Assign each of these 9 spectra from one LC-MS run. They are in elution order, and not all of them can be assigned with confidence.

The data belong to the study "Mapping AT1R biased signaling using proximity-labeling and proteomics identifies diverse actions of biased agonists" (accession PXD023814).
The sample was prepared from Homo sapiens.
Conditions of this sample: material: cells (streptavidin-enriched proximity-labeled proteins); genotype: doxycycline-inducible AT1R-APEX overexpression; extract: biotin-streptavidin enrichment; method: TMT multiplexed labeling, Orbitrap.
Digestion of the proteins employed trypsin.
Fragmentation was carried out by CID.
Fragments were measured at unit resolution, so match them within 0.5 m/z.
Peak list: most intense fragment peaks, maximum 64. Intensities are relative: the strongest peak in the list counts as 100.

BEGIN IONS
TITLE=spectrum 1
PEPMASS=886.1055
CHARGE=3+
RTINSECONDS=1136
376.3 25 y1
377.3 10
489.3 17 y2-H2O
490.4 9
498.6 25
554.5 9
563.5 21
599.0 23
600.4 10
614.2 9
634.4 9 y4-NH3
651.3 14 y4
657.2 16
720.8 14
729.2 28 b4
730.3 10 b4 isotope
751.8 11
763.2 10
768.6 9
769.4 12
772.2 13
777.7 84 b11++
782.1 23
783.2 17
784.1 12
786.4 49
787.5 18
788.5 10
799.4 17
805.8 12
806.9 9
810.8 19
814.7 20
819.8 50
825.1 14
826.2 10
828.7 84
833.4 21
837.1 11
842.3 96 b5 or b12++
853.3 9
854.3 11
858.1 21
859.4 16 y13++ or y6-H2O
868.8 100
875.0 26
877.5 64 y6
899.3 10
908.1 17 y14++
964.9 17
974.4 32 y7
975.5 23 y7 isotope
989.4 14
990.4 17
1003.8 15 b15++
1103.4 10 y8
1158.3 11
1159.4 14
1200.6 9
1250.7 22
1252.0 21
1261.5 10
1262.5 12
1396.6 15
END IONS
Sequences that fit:
1. [+229.1629]-NQQEIPSYLNDEPPEGSMK[+229.1629] plus a sodium ion in place of a proton (+21.982 Da), site not determined, very likely

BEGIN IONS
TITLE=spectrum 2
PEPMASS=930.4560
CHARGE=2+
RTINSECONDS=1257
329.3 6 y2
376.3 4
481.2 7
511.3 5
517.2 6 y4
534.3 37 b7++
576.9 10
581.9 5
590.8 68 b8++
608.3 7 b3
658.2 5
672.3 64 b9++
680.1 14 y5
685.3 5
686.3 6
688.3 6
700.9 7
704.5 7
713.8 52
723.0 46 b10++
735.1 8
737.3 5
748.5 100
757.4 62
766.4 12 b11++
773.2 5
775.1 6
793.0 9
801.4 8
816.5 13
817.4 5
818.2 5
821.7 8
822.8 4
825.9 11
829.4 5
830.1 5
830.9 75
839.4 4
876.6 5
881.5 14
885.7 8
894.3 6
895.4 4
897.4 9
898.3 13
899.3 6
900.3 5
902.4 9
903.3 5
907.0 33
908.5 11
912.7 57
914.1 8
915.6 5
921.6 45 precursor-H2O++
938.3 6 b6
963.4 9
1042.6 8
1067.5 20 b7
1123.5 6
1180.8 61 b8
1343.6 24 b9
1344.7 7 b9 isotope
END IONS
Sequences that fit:
1. [+229.1629]-QHLDSQEIYTSFY, near certain

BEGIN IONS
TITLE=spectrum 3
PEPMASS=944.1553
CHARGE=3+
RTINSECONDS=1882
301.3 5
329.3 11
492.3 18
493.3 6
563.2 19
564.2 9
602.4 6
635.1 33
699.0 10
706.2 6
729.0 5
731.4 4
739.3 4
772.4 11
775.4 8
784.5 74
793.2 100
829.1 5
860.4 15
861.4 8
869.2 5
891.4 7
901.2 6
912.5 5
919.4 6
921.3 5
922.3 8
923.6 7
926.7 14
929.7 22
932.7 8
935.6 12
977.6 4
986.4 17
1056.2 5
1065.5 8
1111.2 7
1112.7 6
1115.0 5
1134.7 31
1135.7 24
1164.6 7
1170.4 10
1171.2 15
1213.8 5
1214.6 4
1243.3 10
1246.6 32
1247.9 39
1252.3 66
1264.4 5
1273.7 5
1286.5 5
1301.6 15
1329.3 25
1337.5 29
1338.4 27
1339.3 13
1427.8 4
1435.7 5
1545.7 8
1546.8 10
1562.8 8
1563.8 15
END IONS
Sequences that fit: not identified

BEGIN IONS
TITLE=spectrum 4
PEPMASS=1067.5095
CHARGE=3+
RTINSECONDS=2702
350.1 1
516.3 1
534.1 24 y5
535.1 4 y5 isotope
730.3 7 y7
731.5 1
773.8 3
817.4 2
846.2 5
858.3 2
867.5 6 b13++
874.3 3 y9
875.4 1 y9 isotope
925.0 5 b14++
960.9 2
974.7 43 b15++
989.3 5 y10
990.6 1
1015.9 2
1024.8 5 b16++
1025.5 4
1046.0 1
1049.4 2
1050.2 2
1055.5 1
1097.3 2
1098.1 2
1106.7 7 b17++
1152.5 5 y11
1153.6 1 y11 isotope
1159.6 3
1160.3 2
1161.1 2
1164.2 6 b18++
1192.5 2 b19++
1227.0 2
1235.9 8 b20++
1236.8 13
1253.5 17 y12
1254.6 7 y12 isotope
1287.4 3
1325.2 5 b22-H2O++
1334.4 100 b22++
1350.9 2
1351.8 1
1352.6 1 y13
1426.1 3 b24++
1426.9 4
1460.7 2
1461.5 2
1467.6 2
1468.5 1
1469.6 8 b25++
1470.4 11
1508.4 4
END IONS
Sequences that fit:
1. [+229.1629]-VEYTPYEEGLHSVDVTYDGSPVPSSPF, very likely

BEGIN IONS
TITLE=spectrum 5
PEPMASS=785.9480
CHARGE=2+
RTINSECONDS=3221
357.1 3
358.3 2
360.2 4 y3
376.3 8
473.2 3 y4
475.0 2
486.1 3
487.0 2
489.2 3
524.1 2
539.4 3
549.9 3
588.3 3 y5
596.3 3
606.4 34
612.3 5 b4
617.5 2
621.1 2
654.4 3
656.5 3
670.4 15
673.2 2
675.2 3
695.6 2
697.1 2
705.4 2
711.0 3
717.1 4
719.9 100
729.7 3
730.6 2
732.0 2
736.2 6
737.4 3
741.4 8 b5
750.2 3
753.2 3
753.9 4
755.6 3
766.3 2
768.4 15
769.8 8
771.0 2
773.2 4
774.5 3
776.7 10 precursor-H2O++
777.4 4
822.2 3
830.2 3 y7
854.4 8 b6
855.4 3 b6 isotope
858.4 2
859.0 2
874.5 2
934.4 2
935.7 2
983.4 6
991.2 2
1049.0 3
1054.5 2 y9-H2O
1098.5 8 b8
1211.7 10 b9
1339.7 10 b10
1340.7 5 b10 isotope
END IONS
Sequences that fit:
1. [+229.1629]-GVLLEIEDLQVN, near certain

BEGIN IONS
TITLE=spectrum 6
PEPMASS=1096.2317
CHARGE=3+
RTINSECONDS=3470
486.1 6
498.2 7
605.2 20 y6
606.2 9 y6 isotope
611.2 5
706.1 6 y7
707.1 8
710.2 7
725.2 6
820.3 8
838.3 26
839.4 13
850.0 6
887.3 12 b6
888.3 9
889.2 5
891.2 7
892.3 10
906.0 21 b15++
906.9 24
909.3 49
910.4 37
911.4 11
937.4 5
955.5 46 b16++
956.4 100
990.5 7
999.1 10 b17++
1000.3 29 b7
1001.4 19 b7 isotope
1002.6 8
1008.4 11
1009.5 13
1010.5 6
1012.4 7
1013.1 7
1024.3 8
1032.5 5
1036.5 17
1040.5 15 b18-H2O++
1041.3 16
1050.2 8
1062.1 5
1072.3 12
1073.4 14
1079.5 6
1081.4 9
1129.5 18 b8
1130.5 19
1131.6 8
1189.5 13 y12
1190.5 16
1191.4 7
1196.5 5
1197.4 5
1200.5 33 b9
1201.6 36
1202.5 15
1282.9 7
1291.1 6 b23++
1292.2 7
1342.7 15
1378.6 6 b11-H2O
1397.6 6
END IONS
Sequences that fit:
1. [+229.1629]-C[+57.0215]GQQLAIEAPVDADLVSTVPESATPAALAY, very likely

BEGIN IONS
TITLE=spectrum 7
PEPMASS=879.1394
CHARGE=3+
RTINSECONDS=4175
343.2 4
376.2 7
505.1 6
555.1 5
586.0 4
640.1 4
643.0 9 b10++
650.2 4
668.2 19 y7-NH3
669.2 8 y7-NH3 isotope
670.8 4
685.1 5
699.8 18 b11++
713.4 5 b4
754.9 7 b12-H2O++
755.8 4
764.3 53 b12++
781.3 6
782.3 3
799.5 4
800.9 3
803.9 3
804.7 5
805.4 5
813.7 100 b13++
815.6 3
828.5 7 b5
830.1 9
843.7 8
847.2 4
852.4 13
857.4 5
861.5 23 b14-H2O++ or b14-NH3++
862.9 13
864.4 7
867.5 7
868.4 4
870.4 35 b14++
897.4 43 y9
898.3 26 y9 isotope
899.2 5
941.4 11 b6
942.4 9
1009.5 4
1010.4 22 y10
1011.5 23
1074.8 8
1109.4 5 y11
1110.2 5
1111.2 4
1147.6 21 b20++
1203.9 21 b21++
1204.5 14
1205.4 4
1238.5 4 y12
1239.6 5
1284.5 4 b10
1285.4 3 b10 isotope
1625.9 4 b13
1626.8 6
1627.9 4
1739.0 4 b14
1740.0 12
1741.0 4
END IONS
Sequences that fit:
1. [+229.1629]-LEQLDLGGNDLEVLPDTLGALPN, near certain

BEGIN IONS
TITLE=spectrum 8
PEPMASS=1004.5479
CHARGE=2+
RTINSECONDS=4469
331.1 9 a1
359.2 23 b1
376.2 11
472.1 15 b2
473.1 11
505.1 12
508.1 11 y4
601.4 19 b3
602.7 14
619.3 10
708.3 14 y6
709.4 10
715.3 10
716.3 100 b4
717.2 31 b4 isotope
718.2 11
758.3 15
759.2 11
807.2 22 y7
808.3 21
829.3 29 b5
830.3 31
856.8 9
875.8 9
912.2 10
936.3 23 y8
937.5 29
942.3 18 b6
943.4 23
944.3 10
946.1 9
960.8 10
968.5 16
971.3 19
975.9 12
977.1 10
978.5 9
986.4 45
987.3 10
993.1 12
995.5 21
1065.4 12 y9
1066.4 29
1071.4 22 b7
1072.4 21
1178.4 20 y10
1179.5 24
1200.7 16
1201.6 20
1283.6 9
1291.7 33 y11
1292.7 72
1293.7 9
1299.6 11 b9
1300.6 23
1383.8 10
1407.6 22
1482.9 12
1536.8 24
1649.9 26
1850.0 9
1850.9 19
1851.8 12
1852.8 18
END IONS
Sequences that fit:
1. [+229.1629]-EIEDIIEEVTVGYIR as its M+1 isotope, near certain

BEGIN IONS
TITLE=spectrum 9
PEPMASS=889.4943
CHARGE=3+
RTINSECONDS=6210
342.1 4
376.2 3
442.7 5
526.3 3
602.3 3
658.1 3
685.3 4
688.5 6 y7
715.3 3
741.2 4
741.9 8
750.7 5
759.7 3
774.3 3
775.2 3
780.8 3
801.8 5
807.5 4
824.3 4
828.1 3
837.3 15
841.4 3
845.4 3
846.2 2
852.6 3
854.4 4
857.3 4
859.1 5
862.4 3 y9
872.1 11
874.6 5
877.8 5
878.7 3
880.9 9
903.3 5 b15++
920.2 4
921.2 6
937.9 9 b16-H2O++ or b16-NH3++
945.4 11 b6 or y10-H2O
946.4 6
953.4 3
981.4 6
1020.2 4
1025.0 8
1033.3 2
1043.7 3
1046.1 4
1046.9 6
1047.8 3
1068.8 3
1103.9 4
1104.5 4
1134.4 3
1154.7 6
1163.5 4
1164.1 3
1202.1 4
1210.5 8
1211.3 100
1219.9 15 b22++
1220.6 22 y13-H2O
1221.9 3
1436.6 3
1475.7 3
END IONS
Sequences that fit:
1. [+229.1629]-FLWGIVTPLATAFGTSSSSATLPL, very likely